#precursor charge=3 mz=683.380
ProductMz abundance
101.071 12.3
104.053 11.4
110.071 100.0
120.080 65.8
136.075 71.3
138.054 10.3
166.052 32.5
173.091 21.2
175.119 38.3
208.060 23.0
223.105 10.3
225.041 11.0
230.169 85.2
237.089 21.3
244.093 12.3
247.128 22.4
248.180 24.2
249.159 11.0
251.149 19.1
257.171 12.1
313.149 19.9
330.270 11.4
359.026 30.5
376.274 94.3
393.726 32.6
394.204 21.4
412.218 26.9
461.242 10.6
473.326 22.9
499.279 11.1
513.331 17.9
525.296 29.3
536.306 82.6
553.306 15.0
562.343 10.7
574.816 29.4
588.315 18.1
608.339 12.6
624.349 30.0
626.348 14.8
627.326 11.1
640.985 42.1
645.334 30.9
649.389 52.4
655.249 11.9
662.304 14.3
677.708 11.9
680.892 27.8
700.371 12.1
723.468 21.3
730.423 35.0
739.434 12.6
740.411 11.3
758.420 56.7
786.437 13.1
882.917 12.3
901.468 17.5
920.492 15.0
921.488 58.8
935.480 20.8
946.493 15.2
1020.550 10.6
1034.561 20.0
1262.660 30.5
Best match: [+229.1629]-DQATLYLLDHLC[+57.0215]K[+229.1629], 99%
Modifications: a TMT 6/10/11-plex tag on the N-terminus, carbamidomethylation on C12 and a TMT 6/10/11-plex tag on K13 | Formula: C86[13C]8H152N20[15N]2O26S | Calculated monoisotopic mass: 2047.1178 Da | Matched intensity: 52% | Backbone bonds with an ion: 9 of 12 | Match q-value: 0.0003 | Neutral mass: 2047.118 Da | Residues the ladder does not order: D1-T4
Labelled peaks:
mz,ion
376.274,y1
536.306,y2
649.389,y3
786.437,y4
393.726,y4++
901.468,y5
645.334,b4
758.420,b5
921.488,b6
1034.561,b7
1262.660,b9
700.371,b10++
499.279,y6-NH3++
627.326,b4-H2O
740.411,b5-H2O
730.423,a5
677.708,precursor-NH3+++
173.091,internal-AT
251.149,internal-HL
101.071,imm Q
110.071,imm H
136.075,imm Y
230.169,intact tag

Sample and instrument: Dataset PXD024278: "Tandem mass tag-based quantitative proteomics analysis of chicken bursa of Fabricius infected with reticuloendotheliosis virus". The sample is from Gallus gallus. The sample: strain: specific-pathogen-free chicken; material: bursa of Fabricius; fraction: 5. The digesting enzyme was trypsin. Run on Q Exactive Plus, fragmented with HCD.